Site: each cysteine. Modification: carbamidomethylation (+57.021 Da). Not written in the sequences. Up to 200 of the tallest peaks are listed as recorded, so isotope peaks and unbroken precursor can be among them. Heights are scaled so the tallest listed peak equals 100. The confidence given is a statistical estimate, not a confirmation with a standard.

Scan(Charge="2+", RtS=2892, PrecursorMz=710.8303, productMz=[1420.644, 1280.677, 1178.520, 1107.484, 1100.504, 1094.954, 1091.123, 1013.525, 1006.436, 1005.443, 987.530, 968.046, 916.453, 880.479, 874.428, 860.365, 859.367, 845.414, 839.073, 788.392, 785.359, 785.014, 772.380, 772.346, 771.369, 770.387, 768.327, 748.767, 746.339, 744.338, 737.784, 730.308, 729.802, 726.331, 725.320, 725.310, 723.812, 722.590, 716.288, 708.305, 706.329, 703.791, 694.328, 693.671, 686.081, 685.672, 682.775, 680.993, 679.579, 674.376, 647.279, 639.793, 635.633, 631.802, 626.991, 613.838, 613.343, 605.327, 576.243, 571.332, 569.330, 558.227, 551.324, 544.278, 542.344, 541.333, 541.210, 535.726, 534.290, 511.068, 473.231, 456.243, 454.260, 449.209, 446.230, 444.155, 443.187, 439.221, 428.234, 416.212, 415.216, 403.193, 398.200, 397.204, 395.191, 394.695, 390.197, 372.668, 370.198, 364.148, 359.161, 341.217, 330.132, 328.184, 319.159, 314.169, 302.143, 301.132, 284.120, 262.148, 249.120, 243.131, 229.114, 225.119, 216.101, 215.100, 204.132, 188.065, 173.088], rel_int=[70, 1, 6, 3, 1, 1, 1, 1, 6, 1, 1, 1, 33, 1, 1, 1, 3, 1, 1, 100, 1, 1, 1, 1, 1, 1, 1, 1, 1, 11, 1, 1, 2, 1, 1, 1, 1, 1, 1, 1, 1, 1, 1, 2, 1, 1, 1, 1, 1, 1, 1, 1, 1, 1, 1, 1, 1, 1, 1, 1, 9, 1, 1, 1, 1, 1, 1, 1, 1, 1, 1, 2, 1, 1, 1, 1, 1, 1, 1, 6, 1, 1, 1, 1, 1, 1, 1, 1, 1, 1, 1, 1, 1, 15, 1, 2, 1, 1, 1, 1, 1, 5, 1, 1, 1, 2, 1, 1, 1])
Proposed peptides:
1) LEATFDPACPDGK, strong, 90%
Theoretical neutral mass: 1419.6340 Da; Precursor mass error: +8.5 ppm; Intensity explained: 39%; Backbone bonds with an ion: 10 of 12; Protein match: Vitamin B12-dependent ribonucleotide reductase (CPM_1941, A0A1N5WV52); Precursor neutral mass: 1419.646 Da; Residues the ladder does not order: L1-E2, G12-K13
Fragment annotation:
204.132 y2
243.131 b2
314.169 b3
319.159 y3
372.668 y7++
397.204 b4-H2O
398.200 y4-H2O
415.216 b4
416.212 y4
544.278 b5-H2O
558.227 y5-H2O
576.243 y5
647.279 y6
726.331 y7-H2O
744.338 y7
845.414 b8
859.367 y8
860.365 y8 13C
1005.443 b9
1006.436 y9
1107.484 y10
1178.520 y11
1420.644 parent

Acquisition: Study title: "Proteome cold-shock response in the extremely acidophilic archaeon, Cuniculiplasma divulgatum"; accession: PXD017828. Species sampled: Cuniculiplasma divulgatum. Sample conditions: strain: S5 (JCM 30642T); material: cells; medium: modified DSMZ medium 88. Proteins were digested with trypsin.